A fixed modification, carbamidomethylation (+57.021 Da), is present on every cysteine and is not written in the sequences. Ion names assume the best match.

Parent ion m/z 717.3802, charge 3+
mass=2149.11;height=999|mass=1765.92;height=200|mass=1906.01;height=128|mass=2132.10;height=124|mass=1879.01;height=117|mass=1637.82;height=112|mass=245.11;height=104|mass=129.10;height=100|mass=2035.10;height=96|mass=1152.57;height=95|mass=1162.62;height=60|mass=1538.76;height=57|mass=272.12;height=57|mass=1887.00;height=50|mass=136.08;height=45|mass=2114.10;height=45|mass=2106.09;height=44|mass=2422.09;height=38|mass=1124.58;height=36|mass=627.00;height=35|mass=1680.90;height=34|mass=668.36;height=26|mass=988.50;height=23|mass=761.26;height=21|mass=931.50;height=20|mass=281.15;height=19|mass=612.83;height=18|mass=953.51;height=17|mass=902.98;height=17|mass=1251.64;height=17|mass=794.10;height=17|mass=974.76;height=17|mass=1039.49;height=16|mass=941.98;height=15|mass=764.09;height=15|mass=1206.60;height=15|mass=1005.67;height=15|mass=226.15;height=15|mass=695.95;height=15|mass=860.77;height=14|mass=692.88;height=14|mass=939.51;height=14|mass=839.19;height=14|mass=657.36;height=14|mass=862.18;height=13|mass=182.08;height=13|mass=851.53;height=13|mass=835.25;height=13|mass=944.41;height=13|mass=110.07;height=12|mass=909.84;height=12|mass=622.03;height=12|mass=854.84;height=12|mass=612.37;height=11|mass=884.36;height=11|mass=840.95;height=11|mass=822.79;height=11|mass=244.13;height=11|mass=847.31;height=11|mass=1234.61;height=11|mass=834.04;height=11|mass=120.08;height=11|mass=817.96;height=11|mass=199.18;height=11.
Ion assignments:
245.11 y2
1162.62 y10
1538.76 y13
1637.82 y14
1765.92 y15
1879.01 y16
627.00 y16+++
2035.10 y18
272.12 b3
612.37 b6
988.50 b9
902.98 b16++
1906.01 b17
953.51 b17++
931.50 y16-NH3++
244.13 a3
120.08 F immonium
Best hit: DGVIKVFNDMKVRKSSTPE, 0.90
Mass error: -0.6 ppm
Cleavages seen: 8 of 18
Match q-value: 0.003
From protein: Cofilin-1 (CFL1, P23528)
Residues: 9-27
Observed mass: 2149.119 Da
Order not shown by the fragments: G2-V3, F7-D9, M10-S16, P18-E19

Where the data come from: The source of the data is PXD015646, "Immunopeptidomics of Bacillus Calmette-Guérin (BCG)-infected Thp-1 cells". The sample: organism: Homo sapiens infected with Mycobacterium bovis BCG; strain: THP-1; material: macrophage-like cells (PMA-differentiated); treatment: infection with BCG-GFP; extract: HLA class I-bound peptides (W6/32 immunoprecipitation); fraction: pooled even HPLC fractions. Measurement was carried out with no protease digestion. Source instrument: Orbitrap Fusion Lumos.